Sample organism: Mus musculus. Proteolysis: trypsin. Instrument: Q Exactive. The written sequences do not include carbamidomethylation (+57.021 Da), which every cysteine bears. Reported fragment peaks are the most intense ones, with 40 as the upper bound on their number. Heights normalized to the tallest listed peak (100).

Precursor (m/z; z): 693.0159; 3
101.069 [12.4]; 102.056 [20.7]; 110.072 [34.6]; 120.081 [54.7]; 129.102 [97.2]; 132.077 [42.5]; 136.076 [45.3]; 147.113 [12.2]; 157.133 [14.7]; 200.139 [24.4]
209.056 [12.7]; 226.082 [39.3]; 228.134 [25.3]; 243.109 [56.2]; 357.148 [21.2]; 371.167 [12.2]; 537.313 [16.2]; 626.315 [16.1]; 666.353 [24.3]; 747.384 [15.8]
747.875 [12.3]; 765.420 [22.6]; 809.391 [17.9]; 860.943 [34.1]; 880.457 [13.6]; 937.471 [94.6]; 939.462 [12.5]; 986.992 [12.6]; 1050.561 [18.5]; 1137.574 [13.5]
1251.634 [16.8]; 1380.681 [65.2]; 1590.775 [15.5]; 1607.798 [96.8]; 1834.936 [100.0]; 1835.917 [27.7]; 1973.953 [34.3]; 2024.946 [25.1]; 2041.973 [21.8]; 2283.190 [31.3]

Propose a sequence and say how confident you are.
NQNINLENSLGDVEARYK
P(correct): 99%
Runners-up: none

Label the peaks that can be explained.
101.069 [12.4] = imm. Q; 102.056 [20.7] = imm. E; 110.072 [34.6] = ?; 120.081 [54.7] = ?; 129.102 [97.2] = y1-H2O; 132.077 [42.5] = ?; 136.076 [45.3] = imm. Y; 147.113 [12.2] = y1; 157.133 [14.7] = ?; 200.139 [24.4] = int. NI-CO
209.056 [12.7] = ?; 226.082 [39.3] = b2-NH3; 228.134 [25.3] = int. NI; 243.109 [56.2] = b2; 357.148 [21.2] = b3; 371.167 [12.2] = ?; 537.313 [16.2] = y4; 626.315 [16.1] = y11²⁺; 666.353 [24.3] = y5; 747.384 [15.8] = y13²⁺
747.875 [12.3] = ?; 765.420 [22.6] = y6; 809.391 [17.9] = b7-NH3; 860.943 [34.1] = y15²⁺; 880.457 [13.6] = y7; 937.471 [94.6] = y8; 939.462 [12.5] = ?; 986.992 [12.6] = ?; 1050.561 [18.5] = y9; 1137.574 [13.5] = y10
1251.634 [16.8] = y11; 1380.681 [65.2] = y12; 1590.775 [15.5] = y14-NH3; 1607.798 [96.8] = y14; 1834.936 [100.0] = y16; 1835.917 [27.7] = ?; 1973.953 [34.3] = ?; 2024.946 [25.1] = ?; 2041.973 [21.8] = ?; 2283.190 [31.3] = ?

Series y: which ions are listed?
y1, y4, y5, y6, y7, y8, y9, y10, y11, y12, y13, y14, y15 and y16.

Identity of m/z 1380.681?
m/z 1380.681, ion y12, the last 12 residues (ENSLGDVEARYK), charge 1+.

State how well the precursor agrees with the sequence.
The calculated m/z is 693.0151, so the error is +1.1 ppm.